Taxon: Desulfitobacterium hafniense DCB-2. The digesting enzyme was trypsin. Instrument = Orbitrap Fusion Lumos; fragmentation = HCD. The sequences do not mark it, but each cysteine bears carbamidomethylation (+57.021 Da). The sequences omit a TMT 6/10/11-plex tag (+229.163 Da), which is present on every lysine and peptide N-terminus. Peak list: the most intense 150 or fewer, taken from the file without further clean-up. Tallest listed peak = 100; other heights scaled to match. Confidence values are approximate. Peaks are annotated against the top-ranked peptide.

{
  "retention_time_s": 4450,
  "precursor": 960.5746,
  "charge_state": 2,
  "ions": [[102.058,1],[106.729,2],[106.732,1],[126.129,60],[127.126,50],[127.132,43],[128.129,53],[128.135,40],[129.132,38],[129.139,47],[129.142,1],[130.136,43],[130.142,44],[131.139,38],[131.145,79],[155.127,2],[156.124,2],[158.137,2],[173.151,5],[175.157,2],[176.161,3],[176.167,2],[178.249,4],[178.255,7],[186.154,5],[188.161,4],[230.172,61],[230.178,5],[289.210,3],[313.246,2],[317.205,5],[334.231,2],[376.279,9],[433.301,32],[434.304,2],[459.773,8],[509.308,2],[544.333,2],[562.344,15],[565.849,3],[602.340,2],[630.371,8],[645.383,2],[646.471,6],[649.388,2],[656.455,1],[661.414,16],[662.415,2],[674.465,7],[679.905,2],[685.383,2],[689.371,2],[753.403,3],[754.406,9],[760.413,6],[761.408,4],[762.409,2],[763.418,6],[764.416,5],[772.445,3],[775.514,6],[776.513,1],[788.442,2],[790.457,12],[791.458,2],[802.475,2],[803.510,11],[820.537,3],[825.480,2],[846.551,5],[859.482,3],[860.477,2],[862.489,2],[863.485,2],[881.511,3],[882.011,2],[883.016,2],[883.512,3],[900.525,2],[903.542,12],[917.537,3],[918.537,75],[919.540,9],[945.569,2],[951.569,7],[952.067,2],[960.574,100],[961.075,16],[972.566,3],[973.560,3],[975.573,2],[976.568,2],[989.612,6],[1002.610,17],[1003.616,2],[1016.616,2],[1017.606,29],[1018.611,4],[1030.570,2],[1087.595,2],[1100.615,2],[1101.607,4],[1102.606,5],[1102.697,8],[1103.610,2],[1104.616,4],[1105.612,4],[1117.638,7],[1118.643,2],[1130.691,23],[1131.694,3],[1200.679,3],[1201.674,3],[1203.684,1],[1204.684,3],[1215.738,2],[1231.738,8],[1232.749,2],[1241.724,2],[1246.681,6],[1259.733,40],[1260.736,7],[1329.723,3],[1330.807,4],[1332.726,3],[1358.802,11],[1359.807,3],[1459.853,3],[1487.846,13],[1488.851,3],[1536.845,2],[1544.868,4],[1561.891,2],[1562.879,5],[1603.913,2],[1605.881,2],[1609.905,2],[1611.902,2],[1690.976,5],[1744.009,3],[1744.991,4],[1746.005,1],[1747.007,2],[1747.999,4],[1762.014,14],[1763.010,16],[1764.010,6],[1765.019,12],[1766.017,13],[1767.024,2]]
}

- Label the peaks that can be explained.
  376.28 (y1), 433.30 (y2), 562.34 (y3), 661.41 (y4), 790.46 (y5), 903.54 (y6), 1002.61 (y7), 1117.64 (y8), 1246.68 (y9), 802.48 (y10(2+)), 317.21 (b1), 674.47 (b2), 803.51 (b3), 918.54 (b4), 1017.61 (b5), 509.31 (b5(2+)), 1130.69 (b6), 565.85 (b6(2+)), 1259.73 (b7), 630.37 (b7(2+)), 1358.80 (b8), 679.91 (b8(2+)), 1487.85 (b9), 1544.87 (b10), 544.33 (y3-H2O), 772.45 (y5-H2O), 1100.62 (y8-NH3), 656.46 (b2-H2O), 900.53 (b4-H2O), 1241.72 (b7-H2O), 289.21 (a1), 646.47 (a2), 775.51 (a3), 989.61 (a5), 1102.70 (a6), 1231.74 (a7), 1330.81 (a8), 1459.85 (a9), 951.57 (precursor-H2O(2+)), 960.57 (precursor(2+)), 602.34 (int KED), 230.17 (whole tag), 126.13 (reporter ion), 127.13 (reporter ion), 127.13 (reporter ion), 128.13 (reporter ion), 128.14 (reporter ion), 129.13 (reporter ion), 129.14 (reporter ion), 129.14 (reporter ion), 130.14 (reporter ion), 130.14 (reporter ion), 131.14 (reporter ion), 131.15 (reporter ion), 434.30 (y2 13C), 662.42 (y4 13C), 776.51 (a3 13C), 791.46 (y5 13C), 919.54 (b4 13C), 952.07 (precursor-H2O(2+) 13C), 961.08 (precursor(2+) 13C), 1003.62 (y7 13C), 1018.61 (b5 13C), 1118.64 (y8 13C), 1131.69 (b6 13C), 1232.75 (a7 13C), 1260.74 (b7 13C), 1359.81 (b8 13C), 1488.85 (b9 13C)

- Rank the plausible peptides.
  SKEDVIEVEGK
P(correct): 99%
Other contenders: nothing close

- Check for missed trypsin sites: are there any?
  1, namely after K2.

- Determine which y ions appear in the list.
  y1, y2, y3, y4, y5, y6, y7, y8, y9 and y10.

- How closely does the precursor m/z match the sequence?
  theoretical_mz=960.5665; error=+8.5 ppm.